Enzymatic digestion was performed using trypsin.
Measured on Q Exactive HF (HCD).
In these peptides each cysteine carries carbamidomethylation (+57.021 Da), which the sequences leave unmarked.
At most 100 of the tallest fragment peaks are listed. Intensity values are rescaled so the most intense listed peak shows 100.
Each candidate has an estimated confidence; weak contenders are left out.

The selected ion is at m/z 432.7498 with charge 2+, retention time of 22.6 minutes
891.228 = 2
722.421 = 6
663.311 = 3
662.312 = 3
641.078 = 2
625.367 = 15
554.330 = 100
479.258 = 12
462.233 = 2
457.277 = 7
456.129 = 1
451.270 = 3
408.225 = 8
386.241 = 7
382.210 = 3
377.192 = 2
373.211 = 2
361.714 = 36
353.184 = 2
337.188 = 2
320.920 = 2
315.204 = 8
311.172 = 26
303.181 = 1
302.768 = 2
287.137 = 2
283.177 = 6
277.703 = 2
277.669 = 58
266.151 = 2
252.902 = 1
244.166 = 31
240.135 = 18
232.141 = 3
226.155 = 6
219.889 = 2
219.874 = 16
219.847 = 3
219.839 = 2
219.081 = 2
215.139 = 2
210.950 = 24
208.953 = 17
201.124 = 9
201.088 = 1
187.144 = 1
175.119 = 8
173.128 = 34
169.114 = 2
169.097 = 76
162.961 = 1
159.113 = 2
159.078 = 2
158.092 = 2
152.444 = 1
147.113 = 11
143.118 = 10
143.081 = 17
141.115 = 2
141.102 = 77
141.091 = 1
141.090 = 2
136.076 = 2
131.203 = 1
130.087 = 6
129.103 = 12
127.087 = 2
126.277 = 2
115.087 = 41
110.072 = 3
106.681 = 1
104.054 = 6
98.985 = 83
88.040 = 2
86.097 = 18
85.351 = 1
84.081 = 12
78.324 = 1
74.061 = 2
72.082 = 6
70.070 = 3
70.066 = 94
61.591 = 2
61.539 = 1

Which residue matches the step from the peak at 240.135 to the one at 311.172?
The gap amounts to 71.037; the matching residue is alanine (A) at residue mass 71.037.

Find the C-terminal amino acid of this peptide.
Residue: lysine (K).

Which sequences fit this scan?
  AAPAPAAAPK (high, 99%)

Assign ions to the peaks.
70.066: imm. P; 84.081: imm. K-NH3; 115.087: a2+; 129.103: y1-H2O+; 130.087: y1-NH3+; 141.102: int AP-CO; 143.081: b2+; 147.113: y1+; 169.097: int AP; 226.155: y2-H2O+; 240.135: b3+; 244.166: y2+; 266.151: int PAP; 277.669: y6++; 283.177: a4+; 311.172: b4+; 315.204: y3+; 337.188: int APAP; 361.714: y8++; 386.241: y4+; 408.225: b5+; 451.270: a6+; 457.277: y5+; 479.258: b6+; 554.330: y6+; 625.367: y7+; 722.421: y8+

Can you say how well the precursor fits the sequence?
Calculated m/z: 432.7505; error: -1.7 ppm.

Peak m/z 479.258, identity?
The signal at m/z 479.258 corresponds to b6+, namely the first 6 residues (AAPAPA), charge 1+.

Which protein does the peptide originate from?
Dihydrolipoyllysine-residue succinyltransferase component of 2-oxoglutarate dehydrogenase complex, mitochondrial (Dlst, Q9VGQ1), residues 172 to 181.